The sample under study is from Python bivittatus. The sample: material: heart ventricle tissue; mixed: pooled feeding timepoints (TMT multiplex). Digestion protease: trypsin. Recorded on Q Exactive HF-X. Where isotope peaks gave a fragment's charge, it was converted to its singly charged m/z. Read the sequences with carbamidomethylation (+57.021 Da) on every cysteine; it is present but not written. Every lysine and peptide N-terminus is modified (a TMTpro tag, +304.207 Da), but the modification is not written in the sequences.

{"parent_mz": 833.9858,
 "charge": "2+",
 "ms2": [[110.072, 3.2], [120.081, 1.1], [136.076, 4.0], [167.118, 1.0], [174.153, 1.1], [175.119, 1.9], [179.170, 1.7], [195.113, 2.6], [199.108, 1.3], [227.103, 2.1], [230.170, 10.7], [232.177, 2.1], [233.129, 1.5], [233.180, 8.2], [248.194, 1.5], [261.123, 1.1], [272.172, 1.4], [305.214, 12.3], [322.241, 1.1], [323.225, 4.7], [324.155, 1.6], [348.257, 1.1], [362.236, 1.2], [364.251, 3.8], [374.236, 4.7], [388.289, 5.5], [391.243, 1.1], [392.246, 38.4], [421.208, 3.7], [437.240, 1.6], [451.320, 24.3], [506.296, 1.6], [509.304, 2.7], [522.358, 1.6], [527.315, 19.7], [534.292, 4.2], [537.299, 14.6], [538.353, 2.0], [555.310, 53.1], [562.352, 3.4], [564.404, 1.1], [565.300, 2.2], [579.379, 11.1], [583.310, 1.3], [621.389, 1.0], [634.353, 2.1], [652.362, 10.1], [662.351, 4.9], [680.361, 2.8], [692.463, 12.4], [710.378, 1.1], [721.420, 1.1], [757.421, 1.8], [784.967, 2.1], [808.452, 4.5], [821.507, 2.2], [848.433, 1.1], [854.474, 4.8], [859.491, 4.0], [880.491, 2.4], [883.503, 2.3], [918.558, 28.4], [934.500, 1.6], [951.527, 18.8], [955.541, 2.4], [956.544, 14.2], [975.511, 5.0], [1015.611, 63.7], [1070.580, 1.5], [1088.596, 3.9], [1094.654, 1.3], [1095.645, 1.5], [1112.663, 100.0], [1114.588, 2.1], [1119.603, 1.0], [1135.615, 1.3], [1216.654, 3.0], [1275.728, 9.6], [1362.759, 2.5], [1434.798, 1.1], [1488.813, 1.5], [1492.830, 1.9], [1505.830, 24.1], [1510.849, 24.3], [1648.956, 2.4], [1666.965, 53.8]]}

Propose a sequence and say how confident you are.
SYPPPELQK [near certain, 99%]

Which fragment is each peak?
451.32 -> y1, 579.38 -> y2, 692.46 -> y3, 821.51 -> y4, 918.56 -> y5, 1015.61 -> y6, 1112.66 -> y7, 1275.73 -> y8, 392.25 -> b1, 555.31 -> b2, 652.36 -> b3, 975.51 -> b6, 1088.60 -> b7, 1216.65 -> b8, 562.35 -> y2-NH3, 1094.65 -> y7-H2O, 1095.65 -> y7-NH3, 537.30 -> b2-H2O, 634.35 -> b3-H2O, 1070.58 -> b7-H2O, 364.25 -> a1, 527.32 -> a2, 1666.97 -> prec, 167.12 -> internal-PP-CO, 195.11 -> internal-PP, 199.11 -> internal-PE-CO, 227.10 -> internal-PE, 233.13 -> internal-YP-CO, 261.12 -> internal-YP, 324.16 -> internal-PPE, 421.21 -> internal-PPPE, 437.24 -> internal-PPEL, 534.29 -> internal-PPPEL, 565.30 -> internal-PPELQ, 662.35 -> internal-PPPELQ, 136.08 -> immonium Y, 305.21 -> whole tag

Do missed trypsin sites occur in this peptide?
No missed sites.

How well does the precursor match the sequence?
We calculate m/z 833.9866, so the error is -1.0 ppm.

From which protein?
Collagen alpha-6(VI) chain (LOC103065903, A0A9F5IJ11), residues 2173 to 2181.